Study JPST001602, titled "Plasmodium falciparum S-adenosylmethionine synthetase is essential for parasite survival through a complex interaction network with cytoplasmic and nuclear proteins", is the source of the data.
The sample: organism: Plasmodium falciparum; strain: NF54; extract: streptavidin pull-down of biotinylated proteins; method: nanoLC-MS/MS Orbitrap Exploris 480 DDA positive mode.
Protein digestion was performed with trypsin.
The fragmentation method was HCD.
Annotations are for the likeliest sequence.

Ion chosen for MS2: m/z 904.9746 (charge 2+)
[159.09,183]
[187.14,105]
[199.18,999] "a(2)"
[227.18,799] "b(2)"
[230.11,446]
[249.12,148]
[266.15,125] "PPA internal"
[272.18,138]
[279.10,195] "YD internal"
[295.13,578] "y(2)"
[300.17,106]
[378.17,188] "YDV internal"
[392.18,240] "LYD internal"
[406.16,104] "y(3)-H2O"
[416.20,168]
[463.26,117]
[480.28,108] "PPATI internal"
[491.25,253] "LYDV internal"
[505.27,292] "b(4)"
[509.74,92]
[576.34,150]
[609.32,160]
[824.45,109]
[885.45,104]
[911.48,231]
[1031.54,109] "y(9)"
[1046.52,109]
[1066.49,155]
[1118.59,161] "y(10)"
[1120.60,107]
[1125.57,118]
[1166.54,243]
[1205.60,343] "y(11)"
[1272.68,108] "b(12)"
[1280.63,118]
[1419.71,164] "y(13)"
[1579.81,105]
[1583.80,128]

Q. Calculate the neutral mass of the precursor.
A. Multiplying (m/z − 1.00728) by 2 gives a neutral mass of 1807.935 Da.

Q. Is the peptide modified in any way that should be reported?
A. No, none.

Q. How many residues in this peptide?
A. Number of residues: 16.

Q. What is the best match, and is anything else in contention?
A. ILYDVSSKPPATIEFE (prob. 99%)

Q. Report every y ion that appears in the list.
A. y2, y9, y10, y11 and y13.

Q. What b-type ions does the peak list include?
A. b2, b4 and b12.

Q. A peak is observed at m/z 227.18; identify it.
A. The ion b(2) accounts for m/z 227.18: the first 2 residues (IL), charge 1+.

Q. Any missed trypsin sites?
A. No missed sites.